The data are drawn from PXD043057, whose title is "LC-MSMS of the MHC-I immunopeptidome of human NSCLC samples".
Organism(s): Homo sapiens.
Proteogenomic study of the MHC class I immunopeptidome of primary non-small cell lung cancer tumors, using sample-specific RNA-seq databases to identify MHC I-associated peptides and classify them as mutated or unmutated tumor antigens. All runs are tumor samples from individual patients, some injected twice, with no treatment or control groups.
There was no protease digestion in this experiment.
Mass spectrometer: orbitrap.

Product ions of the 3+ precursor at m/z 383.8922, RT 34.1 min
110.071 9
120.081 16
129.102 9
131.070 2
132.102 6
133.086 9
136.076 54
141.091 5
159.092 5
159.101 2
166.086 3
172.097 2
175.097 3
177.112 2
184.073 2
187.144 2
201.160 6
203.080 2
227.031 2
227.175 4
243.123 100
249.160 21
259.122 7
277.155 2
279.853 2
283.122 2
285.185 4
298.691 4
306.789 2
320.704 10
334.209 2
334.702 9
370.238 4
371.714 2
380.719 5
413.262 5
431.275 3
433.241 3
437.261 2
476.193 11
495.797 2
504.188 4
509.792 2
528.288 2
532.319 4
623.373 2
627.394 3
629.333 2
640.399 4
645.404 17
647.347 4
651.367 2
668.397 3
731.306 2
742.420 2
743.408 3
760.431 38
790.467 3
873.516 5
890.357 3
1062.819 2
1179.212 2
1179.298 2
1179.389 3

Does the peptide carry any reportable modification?
Nope.

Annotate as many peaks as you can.
132.102 → y(1)+ +I
645.404 → y(5)+
760.431 → y(6)+ +D
380.719 → y(6)++
873.516 → y(7)+ +I
437.261 → y(7)++
277.155 → b(2)+ +IY
509.792 → b(8)++
627.394 → y(5)-H2O+
742.420 → y(6)-H2O+
743.408 → y(6)-NH3+
371.714 → y(6)-H2O++
249.160 → a(2)+
413.262 → int(QRK)
528.288 → int(DQRK)
136.076 → immonium Y

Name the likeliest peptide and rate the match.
{"IYIDQRKTI": "99%"}

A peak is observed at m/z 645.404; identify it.
Identity of m/z 645.404: y(5)+ - the last 5 residues (QRKTI), charge 1+.

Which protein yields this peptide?
Sodium channel protein type 1 subunit alpha (SCN1A, P35498), residues 1240 to 1248.